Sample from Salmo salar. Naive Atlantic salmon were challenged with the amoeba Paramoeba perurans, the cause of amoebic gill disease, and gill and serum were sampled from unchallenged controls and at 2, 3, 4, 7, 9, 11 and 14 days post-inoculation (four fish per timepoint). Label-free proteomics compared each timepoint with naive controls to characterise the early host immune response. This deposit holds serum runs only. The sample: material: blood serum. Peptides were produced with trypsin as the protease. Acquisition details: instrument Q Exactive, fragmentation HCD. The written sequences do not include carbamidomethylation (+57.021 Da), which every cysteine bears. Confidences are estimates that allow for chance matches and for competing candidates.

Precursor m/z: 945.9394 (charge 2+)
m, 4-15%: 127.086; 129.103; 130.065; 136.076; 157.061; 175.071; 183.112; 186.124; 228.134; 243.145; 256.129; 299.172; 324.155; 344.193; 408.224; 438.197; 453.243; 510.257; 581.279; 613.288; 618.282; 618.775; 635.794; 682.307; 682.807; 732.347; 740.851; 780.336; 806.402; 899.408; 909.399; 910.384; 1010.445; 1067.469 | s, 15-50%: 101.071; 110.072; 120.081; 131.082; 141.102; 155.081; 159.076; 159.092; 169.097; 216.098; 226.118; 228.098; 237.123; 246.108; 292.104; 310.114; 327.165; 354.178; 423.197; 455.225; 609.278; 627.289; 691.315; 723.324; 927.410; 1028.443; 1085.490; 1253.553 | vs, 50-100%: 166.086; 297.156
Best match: GDHLWNGFTGPAQVSSAF
Probability: 0.99
Other possibilities: none
Mods: none
Error: -2.9 ppm
Explained intensity: 85%
Cleavages seen: 13 of 17
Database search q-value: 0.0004
From protein: Hemopexin (hpxb, A0A1S3MVQ2)
Position in protein: 69-86
Protein's organism: Salmo salar
Measured neutral mass: 1889.864 Da
Cleavage: one end was not made by the enzyme
Residues the ladder does not order: G1-H3, T9-G10, P11-A12
Annotation: immonium Q 101.071, immonium H 110.072, immonium F 120.081, int. GP-CO 127.086, int. TG-CO 131.082, int. PA-CO 141.102, int. GP 155.081, int. SS-H2O 157.061, int. TG 159.076, immonium W 159.092, y1 166.086, int. PA 169.097, int. SS 175.071, int. GPA 226.118, int. SSA-H2O 228.098, int. QV 228.134, y2 237.123, int. SSA 246.108, int. TGP 256.129, b3-H2O 292.104, int. PAQ 297.156, int. AQV 299.172, b3 310.114, y3 324.155, int. TGPA 327.165, int. GPAQ 354.178, b4 423.197, y5 510.257, a5 581.279, b5 609.278, b12-H2O^2 618.282, b12-NH3^2 618.775, b12^2 627.289, b13-H2O^2 682.307, b13-NH3^2 682.807, b13^2 691.315, b6 723.324, b14-NH3^2 732.347, b14^2 740.851, b7 780.336, y8 806.402, b8-H2O 909.399, b8-NH3 910.384, b8 927.410, b9-H2O 1010.445, b10-H2O 1067.469, b10 1085.490, b12 1253.553